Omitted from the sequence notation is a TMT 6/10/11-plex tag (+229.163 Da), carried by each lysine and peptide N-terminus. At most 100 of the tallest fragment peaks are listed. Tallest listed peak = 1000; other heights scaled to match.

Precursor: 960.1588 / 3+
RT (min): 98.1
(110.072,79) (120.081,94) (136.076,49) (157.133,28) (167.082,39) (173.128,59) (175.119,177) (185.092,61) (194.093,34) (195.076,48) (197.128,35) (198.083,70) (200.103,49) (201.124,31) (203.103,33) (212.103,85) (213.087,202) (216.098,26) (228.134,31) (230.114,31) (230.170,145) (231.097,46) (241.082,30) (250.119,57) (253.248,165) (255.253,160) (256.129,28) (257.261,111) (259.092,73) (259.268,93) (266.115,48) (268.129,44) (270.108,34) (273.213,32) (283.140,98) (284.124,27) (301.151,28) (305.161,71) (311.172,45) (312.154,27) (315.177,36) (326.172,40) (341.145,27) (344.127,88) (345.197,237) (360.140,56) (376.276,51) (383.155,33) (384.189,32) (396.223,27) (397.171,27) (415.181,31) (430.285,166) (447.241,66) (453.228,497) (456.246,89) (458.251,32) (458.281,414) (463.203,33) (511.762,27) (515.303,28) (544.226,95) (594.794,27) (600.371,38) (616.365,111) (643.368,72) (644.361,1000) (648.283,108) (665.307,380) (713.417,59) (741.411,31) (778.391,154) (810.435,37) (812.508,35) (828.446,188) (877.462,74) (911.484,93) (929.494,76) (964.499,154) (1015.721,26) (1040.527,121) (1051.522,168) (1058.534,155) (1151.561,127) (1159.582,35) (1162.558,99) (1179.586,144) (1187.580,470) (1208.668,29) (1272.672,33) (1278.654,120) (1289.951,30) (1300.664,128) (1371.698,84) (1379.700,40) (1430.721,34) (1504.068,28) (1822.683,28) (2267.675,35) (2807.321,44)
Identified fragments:
  175.12 y1+ +R
  453.23 y3+ +MF
  665.31 y5+ +PD
  778.39 y6+ +L
  877.46 y7+ +V
  964.50 y8+ +S
  1051.52 y9+ +S
  1179.59 y10+ +Q
  1278.65 y11+ +V
  1379.70 y12+ +T
  345.20 b1+ +D
  458.28 b2+ +I
  644.36 b3+ +W
  741.41 b4+ +P
  828.45 b5+ +S
  929.49 b6+ +T
  1058.53 b7+ +E
  1187.58 b8+ +E
  1300.66 b9+ +I
  1371.70 b10+ +A
  305.16 y2-NH3+
  648.28 y5-NH3+
  1162.56 y10-NH3+
  810.44 b5-H2O+
  911.48 b6-H2O+
  1040.53 b7-H2O+
  430.29 a2+
  616.37 a3+
  713.42 a4+
  1159.58 a8+
  1272.67 a9+
  167.08 int. PS-H2O
  173.13 int. TV-CO
  185.09 int. PS
  200.10 int. AQ
  201.12 int. TV
  203.10 int. TE-CO
  212.10 int. QT-H2O
  213.09 int. PD
  216.10 int. QS
  228.13 int. VQ
  230.11 int. QT
  231.10 int. TE
  241.08 int. EE-H2O
  259.09 int. EE
  283.14 int. AQT-H2O
  301.15 int. AQT
  326.17 int. LPD
  344.13 int. PDM
  360.14 int. TEE
  415.18 int. PSTE
  544.23 int. PSTEE
  120.08 immonium F
  230.17 intact tag
Match: DIWPSTEEIAQTVQSSVLPDMFR
How sure: confident, 99%
Other contenders: nothing close
Modified residues: only the fixed ones | Molecular formula: C125[13C]4H201N30[15N]O41S | Precursor mass error: +4.3 ppm | Explained intensity: 76% | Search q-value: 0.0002 | Precursor neutral mass: 2877.455 Da | Residues whose order the peaks leave open: P19-D20, M21-F22

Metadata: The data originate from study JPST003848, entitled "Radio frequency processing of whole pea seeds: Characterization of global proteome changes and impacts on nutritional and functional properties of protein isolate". This sample is of Lathyrus oleraceus subsp. oleraceus origin. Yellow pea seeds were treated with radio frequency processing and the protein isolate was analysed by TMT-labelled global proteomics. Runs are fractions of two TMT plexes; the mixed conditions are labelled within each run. Digest: trypsin. Mass spectrometer used: Q Exactive.